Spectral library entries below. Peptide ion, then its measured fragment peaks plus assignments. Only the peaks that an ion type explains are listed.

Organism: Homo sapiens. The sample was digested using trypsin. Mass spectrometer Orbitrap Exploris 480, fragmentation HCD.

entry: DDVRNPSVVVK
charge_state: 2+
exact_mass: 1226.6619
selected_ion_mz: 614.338
# MZ;Intensity;assignment
129.10;0.70;y1-H2O+
130.09;0.27;y1-NH3+
147.11;0.71;y1+
246.18;0.60;y2+
345.25;0.19;y3+
383.68;0.13;b7-H2O++
433.21;0.16;b8-H2O++
442.22;0.12;b8++
486.23;0.07;b4+
499.31;1.00;y9++
556.82;0.22;y10++
600.27;0.07;b5+
766.35;0.15;b7-H2O+
784.36;0.15;b7+
883.43;0.48;b8+
954.50;0.17;a9+
982.50;0.59;b9+
1081.56;0.37;b10+
//
Probability correct: 99%

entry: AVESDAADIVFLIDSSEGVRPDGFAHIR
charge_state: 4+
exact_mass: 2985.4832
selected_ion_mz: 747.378
# MZ;Intensity;assignment
120.08;0.93;F immonium
143.12;0.34;a2+
171.11;0.28;b2+
175.12;0.08;y1+
201.12;0.14;int. VE-CO
217.08;0.07;int. ES
229.12;0.08;int. VE
233.16;0.13;int. FL-CO
261.16;0.15;int. FL
300.16;0.09;b3+
573.25;0.07;b6+
612.83;0.18;y11++
677.35;0.09;y12++
700.39;0.13;y6+
720.87;0.14;y13++
721.37;0.15;y13++ 13C
759.32;0.18;b8+
764.39;0.42;y14++
821.90;0.81;y15++
854.39;0.07;b9-H2O+
869.44;0.08;y16-H2O++
872.40;0.19;b9+
878.44;1.00;y16++
912.47;0.07;y8+
934.98;0.40;y17++
971.47;0.16;b10+
1008.52;0.59;y18++
1009.02;0.80;y18++ 13C
1058.05;0.27;y19++
1118.54;0.09;b11+
//
Probability correct: 99%

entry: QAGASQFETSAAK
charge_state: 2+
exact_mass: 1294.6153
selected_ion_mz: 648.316
# MZ;Intensity;assignment
129.10;0.11;y1-H2O+
130.09;0.05;y1-NH3+
147.11;0.09;y1+
159.08;0.04;int. AS
172.11;0.10;a2+
182.09;0.06;b2-H2O+
183.08;0.04;b2-NH3+
200.10;0.10;b2+
216.10;0.06;int. SQ
218.15;0.11;y2+
240.10;0.04;b3-NH3+
289.19;0.06;y3+
310.15;0.04;b4-H2O+
311.14;0.10;b4-NH3+
376.22;0.06;y4+
398.17;0.07;b5-NH3+
477.27;0.16;y5+
525.24;0.03;b6-H2O+
526.22;0.03;b6-NH3+
606.31;0.10;y6+
639.31;1.00;prec-H2O++
673.29;0.04;b7-NH3+
753.38;0.28;y7+
863.43;0.03;y8-H2O+
881.44;0.12;y8+
968.47;0.24;y9+
989.43;0.04;b10-H2O+
1039.51;0.06;y10+
1060.47;0.04;b11-H2O+
1096.53;0.26;y11+
1167.57;0.04;y12+
//
Probability correct: 99%